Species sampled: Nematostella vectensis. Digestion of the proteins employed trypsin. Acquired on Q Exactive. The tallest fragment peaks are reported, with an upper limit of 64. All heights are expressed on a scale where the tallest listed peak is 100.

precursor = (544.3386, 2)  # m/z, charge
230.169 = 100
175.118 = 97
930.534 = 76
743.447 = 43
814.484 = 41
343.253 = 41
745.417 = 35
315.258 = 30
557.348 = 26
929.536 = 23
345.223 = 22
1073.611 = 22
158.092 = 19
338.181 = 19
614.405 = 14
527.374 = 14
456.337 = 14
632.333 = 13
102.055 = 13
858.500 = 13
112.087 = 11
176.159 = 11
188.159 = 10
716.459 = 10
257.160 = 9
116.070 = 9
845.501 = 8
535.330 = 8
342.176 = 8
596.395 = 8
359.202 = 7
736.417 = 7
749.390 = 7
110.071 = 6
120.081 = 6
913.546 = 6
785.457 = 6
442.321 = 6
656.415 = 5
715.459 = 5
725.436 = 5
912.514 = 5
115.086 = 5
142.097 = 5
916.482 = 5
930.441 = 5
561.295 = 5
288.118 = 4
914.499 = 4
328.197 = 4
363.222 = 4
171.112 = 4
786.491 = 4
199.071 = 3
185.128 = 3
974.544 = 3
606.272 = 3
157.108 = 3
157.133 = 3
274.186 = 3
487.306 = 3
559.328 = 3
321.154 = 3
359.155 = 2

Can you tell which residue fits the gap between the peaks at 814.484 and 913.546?
A difference of 99.062 is observed; it matches valine (V), residue mass 99.068.

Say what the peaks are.
y1 = 175.118, y2 = 274.186, y3 = 345.223, y5 = 561.295, y6 = 632.333, y7 = 745.417, b1 = 343.253, b2 = 456.337, b3 = 527.374, b4 = 614.405, b5 = 743.447, b6 = 814.484, b7 = 913.546, y1-H2O = 157.108, y1-NH3 = 158.092, y2-NH3 = 257.160, y3-NH3 = 328.197, b4-H2O = 596.395, b5-H2O = 725.436, a1 = 315.258, a6 = 786.491, precursor-H2O 2+ = 535.330, int LA-CO = 157.133, int AV = 171.112, int LA = 185.128, int ASE = 288.118, int ASEA = 359.155, Imm-E = 102.055, Imm-R-NH3 = 112.087, intact tag = 230.169

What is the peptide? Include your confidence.
  (tmt)-ILASEAVR (confident)

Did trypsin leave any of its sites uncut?
The peptide contains none.

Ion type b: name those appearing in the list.
b1, b2, b3, b4, b5, b6 and b7.